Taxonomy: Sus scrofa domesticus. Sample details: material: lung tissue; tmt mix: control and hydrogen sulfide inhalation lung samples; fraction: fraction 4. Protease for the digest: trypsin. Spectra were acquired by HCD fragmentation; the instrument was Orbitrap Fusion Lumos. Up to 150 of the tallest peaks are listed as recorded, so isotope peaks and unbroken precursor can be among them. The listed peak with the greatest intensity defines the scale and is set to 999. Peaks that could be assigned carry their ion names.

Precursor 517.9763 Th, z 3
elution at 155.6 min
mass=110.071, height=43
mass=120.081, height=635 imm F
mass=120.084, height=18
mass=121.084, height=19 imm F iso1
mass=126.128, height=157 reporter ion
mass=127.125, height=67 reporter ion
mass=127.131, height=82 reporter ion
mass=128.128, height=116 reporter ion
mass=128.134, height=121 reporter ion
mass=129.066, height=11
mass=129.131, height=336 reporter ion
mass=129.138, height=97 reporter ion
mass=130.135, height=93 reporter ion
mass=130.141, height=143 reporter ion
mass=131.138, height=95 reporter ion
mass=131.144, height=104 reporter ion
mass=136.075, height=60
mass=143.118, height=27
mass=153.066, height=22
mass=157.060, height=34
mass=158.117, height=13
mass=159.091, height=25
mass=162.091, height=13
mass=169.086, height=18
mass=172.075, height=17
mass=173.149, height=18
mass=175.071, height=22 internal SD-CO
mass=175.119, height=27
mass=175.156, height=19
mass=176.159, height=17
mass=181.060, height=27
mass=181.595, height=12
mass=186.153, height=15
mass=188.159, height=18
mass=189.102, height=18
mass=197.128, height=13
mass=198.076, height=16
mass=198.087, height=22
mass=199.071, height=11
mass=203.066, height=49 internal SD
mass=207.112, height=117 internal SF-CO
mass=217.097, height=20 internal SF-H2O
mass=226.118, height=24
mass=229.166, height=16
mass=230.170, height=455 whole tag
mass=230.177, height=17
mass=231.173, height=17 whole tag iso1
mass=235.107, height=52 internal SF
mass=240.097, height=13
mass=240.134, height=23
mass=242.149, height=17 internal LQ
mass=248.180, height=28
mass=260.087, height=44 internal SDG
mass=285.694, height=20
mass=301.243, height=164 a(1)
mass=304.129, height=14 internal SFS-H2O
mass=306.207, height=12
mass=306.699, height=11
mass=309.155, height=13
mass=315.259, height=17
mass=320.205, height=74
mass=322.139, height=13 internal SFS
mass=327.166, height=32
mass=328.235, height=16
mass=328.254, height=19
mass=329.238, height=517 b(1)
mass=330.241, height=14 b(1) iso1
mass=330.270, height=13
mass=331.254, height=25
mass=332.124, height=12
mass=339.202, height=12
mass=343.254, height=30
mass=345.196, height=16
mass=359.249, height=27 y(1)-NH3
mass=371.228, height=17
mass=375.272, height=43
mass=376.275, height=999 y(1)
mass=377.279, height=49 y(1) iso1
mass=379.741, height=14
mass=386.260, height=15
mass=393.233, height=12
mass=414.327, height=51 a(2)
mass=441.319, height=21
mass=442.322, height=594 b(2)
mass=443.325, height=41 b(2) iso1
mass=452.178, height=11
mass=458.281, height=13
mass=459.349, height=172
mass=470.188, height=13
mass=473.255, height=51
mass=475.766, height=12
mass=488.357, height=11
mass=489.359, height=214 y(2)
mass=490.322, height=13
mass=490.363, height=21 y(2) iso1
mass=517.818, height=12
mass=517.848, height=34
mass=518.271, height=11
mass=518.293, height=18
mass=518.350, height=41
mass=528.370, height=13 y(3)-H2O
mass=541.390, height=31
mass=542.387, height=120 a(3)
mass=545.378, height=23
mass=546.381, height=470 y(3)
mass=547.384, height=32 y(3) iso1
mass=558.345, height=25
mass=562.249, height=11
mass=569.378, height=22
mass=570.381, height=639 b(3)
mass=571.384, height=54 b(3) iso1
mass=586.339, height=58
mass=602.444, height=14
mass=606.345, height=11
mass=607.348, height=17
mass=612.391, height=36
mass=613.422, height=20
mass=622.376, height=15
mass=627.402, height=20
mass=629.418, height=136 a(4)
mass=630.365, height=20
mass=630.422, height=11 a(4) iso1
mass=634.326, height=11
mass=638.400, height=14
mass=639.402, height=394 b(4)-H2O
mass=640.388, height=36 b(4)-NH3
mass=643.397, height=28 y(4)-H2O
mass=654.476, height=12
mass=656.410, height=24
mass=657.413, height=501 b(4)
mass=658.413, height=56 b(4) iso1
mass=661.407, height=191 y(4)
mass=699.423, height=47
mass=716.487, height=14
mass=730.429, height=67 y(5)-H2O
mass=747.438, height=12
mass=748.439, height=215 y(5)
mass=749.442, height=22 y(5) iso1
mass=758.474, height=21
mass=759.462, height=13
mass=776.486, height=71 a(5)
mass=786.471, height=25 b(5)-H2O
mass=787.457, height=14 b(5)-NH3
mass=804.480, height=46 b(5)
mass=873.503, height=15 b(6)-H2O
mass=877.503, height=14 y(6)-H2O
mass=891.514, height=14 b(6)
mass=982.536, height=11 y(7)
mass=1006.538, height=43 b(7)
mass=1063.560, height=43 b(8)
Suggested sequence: (tmt)-VLQSFSDGLK(tmt) [99%]
Formula: C65[13C]8H120N14[15N]2O20
Theoretical neutral mass: 1550.9074 Da
Precursor error: -0.2 ppm
Share of listed intensity explained: 82%